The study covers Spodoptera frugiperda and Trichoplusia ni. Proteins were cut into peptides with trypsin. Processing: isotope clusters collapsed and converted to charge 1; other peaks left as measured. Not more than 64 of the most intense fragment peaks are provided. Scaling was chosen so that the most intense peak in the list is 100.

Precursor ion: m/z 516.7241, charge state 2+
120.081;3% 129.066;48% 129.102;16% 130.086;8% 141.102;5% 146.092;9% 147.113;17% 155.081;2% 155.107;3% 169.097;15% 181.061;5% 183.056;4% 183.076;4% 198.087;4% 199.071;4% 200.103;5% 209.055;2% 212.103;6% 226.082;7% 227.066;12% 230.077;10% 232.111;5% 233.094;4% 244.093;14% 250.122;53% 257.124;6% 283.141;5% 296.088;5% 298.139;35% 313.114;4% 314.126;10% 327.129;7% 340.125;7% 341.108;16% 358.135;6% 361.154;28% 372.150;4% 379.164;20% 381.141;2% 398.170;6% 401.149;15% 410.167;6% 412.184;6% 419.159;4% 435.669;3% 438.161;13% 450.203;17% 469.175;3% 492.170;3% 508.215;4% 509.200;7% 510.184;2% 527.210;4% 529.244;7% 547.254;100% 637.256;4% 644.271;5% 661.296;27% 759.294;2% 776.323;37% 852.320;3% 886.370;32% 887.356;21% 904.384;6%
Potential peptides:
1. GAQDNPAECK: very high
Chemical formula: C40H65N13O17S | Calculated mass: 1031.4342 Da | From protein: Nucleosome assembly protein 1-like 1 isoform X1 (LOC118270957, A0A9R0D6Y5) | Observed mass: 1031.434 Da
Assignments: 129.066 [b2], 129.102 [y1-H2O], 130.086 [y1-NH3], 141.102 [PA-CO internal], 147.113 [y1], 169.097 [PA internal], 200.103 [AQ internal], 212.103 [NP internal], 230.077 [DN internal], 232.111 [y2-H2O], 233.094 [y2-NH3], 244.093 [QD internal], 250.122 [y2], 257.124 [b3], 283.141 [NPA internal], 298.139 [PAE internal], 327.129 [DNP internal], 358.135 [QDN internal], 361.154 [y3-H2O], 372.150 [b4], 379.164 [y3], 398.170 [DNPA internal], 401.149 [PAEC internal], 412.184 [NPAE internal], 450.203 [y4], 508.215 [prec-NH3^2+], 529.244 [y5-H2O], 547.254 [y5], 637.256 [b7-NH3], 644.271 [y6-NH3], 661.296 [y6], 759.294 [y7-NH3], 776.323 [y7], 886.370 [y8-H2O], 887.356 [y8-NH3], 904.384 [y8]